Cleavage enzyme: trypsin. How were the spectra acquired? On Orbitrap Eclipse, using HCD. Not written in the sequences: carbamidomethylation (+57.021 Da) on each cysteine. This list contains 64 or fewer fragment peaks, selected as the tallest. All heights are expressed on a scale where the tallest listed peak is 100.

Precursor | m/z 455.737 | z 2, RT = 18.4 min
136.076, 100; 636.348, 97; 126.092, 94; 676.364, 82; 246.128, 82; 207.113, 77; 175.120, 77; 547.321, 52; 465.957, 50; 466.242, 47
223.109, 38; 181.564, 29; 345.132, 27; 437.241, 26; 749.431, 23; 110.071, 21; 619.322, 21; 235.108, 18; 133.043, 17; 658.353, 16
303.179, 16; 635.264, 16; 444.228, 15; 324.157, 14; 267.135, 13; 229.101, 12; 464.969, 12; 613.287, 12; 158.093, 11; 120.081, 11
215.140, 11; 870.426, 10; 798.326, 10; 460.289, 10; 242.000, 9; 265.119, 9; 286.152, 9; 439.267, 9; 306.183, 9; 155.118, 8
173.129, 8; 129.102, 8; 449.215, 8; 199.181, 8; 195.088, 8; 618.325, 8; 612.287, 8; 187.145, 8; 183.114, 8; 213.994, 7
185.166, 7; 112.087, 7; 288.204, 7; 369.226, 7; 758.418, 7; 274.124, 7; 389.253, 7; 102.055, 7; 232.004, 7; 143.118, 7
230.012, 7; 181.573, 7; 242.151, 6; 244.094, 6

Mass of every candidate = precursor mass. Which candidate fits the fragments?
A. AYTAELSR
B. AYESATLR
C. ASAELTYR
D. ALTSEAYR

Candidate B, AYESATLR. Matched b and y fragment ions: 3 for A, 7 for B, 1 for C and 1 for D.

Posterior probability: 0.99
Fragment annotation: y1 (175.120), y2 (288.204), y3 (389.253), y4 (460.289), y5 (547.321), y6 (676.364), b2 (235.108), y1-NH3 (158.093), y6-H2O (658.353), a2 (207.113), Imm-E (102.055), Imm-R-NH3 (112.087), Imm-Y (136.076)